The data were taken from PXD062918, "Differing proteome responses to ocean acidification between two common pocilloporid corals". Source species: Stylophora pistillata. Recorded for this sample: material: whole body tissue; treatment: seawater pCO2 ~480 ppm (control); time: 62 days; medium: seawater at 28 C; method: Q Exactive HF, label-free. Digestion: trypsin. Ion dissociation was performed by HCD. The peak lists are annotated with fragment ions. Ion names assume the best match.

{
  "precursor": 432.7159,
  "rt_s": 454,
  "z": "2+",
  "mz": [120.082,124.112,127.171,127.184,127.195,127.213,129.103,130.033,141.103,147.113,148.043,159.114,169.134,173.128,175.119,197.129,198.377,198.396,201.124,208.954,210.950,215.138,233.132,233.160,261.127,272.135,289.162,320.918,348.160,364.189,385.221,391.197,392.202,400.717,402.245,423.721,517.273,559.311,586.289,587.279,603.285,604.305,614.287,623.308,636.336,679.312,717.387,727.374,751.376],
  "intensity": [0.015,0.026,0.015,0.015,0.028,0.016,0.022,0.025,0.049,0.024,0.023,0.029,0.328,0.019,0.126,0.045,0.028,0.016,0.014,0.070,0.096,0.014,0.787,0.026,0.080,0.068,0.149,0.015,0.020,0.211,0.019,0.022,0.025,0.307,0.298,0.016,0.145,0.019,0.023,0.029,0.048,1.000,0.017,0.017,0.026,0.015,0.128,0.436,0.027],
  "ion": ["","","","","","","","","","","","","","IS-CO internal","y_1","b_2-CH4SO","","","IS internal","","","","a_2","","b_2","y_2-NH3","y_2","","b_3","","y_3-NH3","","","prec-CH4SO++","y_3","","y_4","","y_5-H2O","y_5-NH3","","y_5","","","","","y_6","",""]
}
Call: M(+15.99)ISDINR [99%]
Chemical formula: C34H61N11O13S
Monoisotopic mass: 863.4171 Da
Bonds covered: 6 of 6
Protein's organism: Stylophora pistillata
Order not fixed by the main ion series: none